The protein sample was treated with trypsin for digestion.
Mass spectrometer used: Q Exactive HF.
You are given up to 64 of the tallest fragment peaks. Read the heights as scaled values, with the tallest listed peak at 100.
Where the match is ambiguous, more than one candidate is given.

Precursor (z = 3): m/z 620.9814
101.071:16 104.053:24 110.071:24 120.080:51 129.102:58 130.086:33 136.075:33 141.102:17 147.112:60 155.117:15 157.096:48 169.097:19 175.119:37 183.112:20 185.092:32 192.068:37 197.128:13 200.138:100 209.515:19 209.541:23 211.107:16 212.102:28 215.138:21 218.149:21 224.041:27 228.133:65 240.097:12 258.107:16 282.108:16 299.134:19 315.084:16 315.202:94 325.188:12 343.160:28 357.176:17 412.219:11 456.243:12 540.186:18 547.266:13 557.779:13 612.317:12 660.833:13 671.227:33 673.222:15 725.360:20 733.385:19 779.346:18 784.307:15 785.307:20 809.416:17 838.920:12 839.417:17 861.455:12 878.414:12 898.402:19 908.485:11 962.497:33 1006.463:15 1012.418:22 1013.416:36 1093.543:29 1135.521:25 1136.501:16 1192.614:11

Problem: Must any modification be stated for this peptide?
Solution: No, there is none to report.

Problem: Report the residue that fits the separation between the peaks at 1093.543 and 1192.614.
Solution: It works out to 99.071, which fits valine (V) (residue mass 99.068).

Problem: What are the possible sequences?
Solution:
* SPNLEQVMTQFRDPAK (0.99)

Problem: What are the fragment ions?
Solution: {"Imm-Q": 101.071, "Imm-M": 104.053, "Imm-F": 120.080, "y1-H2O": 129.102, "y1-NH3": 130.086, "y1": 147.112, "a2": 157.096, "b2": 185.092, "y2-H2O": 200.138, "y2": 218.149, "b3-NH3": 282.108, "b3": 299.134, "y3": 315.202, "int. PNL": 325.188, "int. NLE": 357.176, "b4": 412.219, "y11++": 660.833, "y12++": 725.360, "y14++": 838.920, "y14++ iso1": 839.417, "y7": 861.455, "y8": 962.497, "y9": 1093.543, "y10": 1192.614}

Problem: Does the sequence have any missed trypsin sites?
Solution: After R12; 1 in total.

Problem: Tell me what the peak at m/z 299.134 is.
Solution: It is b3 at m/z 299.134: the first 3 residues (SPN), charge 1+.

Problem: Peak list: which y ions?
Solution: y1, y2, y3, y7, y8, y9, y10, y11, y12 and y14.

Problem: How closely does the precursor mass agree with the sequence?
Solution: The calculated m/z comes out at 620.9806, for an error of +1.3 ppm.